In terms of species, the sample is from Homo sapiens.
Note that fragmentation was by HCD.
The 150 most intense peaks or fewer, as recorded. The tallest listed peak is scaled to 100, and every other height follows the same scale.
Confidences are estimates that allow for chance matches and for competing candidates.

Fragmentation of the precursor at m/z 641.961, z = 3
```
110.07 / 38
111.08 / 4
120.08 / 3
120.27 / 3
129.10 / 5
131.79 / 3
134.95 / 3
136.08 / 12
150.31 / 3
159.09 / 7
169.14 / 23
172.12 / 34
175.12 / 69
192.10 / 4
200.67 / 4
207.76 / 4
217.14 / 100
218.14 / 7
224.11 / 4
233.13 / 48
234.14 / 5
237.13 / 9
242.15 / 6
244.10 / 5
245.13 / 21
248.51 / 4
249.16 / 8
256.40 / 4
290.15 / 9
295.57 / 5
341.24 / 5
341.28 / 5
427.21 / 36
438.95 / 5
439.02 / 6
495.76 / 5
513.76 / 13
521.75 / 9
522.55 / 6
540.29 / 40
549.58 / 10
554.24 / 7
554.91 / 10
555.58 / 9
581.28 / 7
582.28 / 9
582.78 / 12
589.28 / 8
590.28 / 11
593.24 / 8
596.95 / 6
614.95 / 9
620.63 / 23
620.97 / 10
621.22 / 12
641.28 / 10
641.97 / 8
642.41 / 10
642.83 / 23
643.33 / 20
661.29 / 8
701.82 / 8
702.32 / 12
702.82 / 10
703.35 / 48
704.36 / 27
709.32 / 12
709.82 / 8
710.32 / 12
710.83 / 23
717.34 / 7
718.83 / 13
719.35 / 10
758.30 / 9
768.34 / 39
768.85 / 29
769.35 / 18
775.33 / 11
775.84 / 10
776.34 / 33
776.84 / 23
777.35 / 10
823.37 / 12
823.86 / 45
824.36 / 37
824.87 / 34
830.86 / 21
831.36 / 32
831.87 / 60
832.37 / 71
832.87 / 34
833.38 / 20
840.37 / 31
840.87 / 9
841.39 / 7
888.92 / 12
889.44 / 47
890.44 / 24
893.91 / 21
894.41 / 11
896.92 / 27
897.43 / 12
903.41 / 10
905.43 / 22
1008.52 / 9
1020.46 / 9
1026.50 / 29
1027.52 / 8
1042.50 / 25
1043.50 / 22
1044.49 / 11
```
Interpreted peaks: 175.12 is y1, 290.15 is y2, 427.21 is y3, 540.29 is y4, 703.35 is y5, 889.44 is y6, 1026.50 is y7, 513.76 is y7++, 582.28 is y8++, 710.83 is y10++, 768.34 is y11++, 832.37 is y12++, 888.92 is y13++, 701.82 is y10-H2O++, 702.32 is y10-NH3++, 823.37 is y12-H2O++, 823.86 is y12-NH3++, 233.13 is a2, 620.63 is precursor-CH4SO+++, 641.97 is precursor+++, 242.15 is internal LQ, 244.10 is internal QD, 110.07 is Imm-H, 136.08 is Imm-Y, 159.09 is Imm-W, 111.08 is Imm-H iso1, 234.14 is a2 iso1, 582.78 is y8++ iso1, 620.97 is precursor-CH4SO+++ iso1, 702.82 is y10-NH3++ iso1, 704.36 is y5 iso1, 768.85 is y11++ iso1, 769.35 is y11++ iso2, 824.36 is y12-NH3++ iso1, 832.87 is y12++ iso1, 833.38 is y12++ iso2, 890.44 is y6 iso1
ID: M(+15.99)LQDQEHHWYLHDR (prob. 80%); else MLQDQEHHW(+15.99)YLHDR (prob. 10%); else MLQDQEH(+15.99)HWYLHDR (prob. 5%)
Localization is not certain.
Source protein: Kallistatin (SERPINA4, P29622) | Protein positions: 246-259 | Species: Homo sapiens | Neutral mass: 1922.861 Da